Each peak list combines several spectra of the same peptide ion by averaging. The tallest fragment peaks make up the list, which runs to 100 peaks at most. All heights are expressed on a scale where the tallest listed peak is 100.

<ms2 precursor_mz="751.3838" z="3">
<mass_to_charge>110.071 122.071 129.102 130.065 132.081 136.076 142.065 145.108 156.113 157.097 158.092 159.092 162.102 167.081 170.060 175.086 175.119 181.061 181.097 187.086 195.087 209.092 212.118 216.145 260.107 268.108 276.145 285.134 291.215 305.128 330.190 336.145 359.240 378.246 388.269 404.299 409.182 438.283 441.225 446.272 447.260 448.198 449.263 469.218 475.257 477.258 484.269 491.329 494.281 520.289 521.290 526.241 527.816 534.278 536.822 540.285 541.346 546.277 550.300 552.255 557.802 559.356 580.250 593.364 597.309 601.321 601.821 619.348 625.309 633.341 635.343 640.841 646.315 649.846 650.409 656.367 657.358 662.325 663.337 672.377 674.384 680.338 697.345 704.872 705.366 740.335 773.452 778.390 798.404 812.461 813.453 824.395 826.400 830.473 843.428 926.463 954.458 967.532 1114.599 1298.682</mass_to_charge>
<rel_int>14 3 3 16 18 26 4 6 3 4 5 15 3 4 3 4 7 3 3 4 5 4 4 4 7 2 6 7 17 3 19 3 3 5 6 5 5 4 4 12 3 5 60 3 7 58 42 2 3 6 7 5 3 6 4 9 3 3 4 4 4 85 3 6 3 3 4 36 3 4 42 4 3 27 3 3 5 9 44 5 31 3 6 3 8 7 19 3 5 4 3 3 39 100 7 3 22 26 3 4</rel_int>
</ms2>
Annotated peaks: y1 = 175.119, y3 = 359.240, y4 = 446.272, y5 = 559.356, y6 = 674.384, y7 = 773.452, y8 = 830.473, y9 = 967.532, y9++ = 484.269, y10 = 1114.599, y10++ = 557.802, y11++ = 601.321, y12 = 1298.682, y12++ = 649.846, b1 = 216.145, b2 = 330.190, b3 = 477.258, b4 = 663.337, b5 = 826.400, b6 = 954.458, y1-NH3 = 158.092, y5-H2O = 541.346, y6-H2O = 656.367, y6-NH3 = 657.358, y8-H2O = 812.461, y8-NH3 = 813.453, y12-H2O++ = 640.841, y13-H2O++ = 704.872, y13-NH3++ = 705.366, b4-NH3 = 646.315, a3 = 449.263, a4 = 635.343, a5 = 798.404, a6 = 926.463, internal GV-CO = 129.102, internal GV = 157.097, internal HG = 195.087, internal FH = 285.134, internal HGVD = 409.182, internal FHGV = 441.225, internal NFW = 448.198, internal PSFH = 469.218, internal PSFHG = 526.241, internal PSFHGV = 625.309, imm. H = 110.071, imm. Y = 136.076, imm. W = 159.092, whole tag = 145.108, y11++ isotope = 601.821
Best candidate: (itraq4)-ANFWYQPSFHGVDLSALR
Estimated probability: 0.99
Explained intensity: 73%
Bonds covered: 16 of 17
Order taken from the database: A16-L17

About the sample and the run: Sample: Plasmodium falciparum. Fragmentation mode: HCD.